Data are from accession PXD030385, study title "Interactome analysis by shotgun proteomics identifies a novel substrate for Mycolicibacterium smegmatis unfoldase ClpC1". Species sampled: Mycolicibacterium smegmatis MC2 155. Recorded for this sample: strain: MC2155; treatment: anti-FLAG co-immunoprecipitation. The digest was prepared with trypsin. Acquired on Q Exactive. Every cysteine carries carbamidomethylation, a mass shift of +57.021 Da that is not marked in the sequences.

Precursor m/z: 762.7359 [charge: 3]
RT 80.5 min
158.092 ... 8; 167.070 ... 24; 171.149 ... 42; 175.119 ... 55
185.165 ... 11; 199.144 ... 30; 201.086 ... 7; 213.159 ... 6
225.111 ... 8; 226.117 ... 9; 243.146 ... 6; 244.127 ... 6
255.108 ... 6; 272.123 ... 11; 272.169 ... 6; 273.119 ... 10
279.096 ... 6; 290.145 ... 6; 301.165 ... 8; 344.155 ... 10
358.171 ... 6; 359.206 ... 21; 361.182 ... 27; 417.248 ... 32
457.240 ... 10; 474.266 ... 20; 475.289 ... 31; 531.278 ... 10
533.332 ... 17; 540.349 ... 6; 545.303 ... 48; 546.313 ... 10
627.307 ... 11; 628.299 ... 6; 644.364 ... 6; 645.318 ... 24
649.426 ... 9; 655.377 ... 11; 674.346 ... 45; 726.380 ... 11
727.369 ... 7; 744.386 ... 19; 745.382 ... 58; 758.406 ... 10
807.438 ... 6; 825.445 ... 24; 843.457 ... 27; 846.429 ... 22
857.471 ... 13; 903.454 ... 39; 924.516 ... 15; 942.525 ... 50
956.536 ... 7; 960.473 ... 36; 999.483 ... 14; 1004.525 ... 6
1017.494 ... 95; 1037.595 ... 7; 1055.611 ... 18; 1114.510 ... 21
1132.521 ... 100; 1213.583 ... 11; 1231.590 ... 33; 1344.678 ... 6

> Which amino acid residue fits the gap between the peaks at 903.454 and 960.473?
Gap 57.019: glycine (G), residue mass 57.021.

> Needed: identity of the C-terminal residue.
Residue: arginine (R).

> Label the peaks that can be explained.
y1-NH3+ = 158.092, a2+ = 171.149, y1+ = 175.119, int VI-CO = 185.165, b2+ = 199.144, int AE = 201.086, int VI = 213.159, int NK = 243.146, int KD = 244.127, int VDG = 272.123, y2-NH3+ = 273.119, y2+ = 290.145, y3-NH3+ = 344.155, int NKD = 358.171, y3+ = 361.182, y4-NH3+ = 457.240, y4+ = 474.266, b5+ = 540.349, y5+ = 545.303, b6+ = 655.377, y6+ = 674.346, y7-H2O+ = 727.369, y7+ = 745.382, b8-H2O+ = 825.445, b8+ = 843.457, y8+ = 846.429, y9+ = 903.454, b9-H2O+ = 924.516, b9+ = 942.525, y10+ = 960.473, y11-H2O+ = 999.483, y11+ = 1017.494, b10-H2O+ = 1037.595, b10+ = 1055.611, y12-H2O+ = 1114.510, y12+ = 1132.521, y13-H2O+ = 1213.583, y13+ = 1231.590, y14+ = 1344.678

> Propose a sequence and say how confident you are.
VVVNKDSTVIVDGGGTAEAIADR 99%

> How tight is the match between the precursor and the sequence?
The calculated m/z is 762.7360, so the error is -0.2 ppm.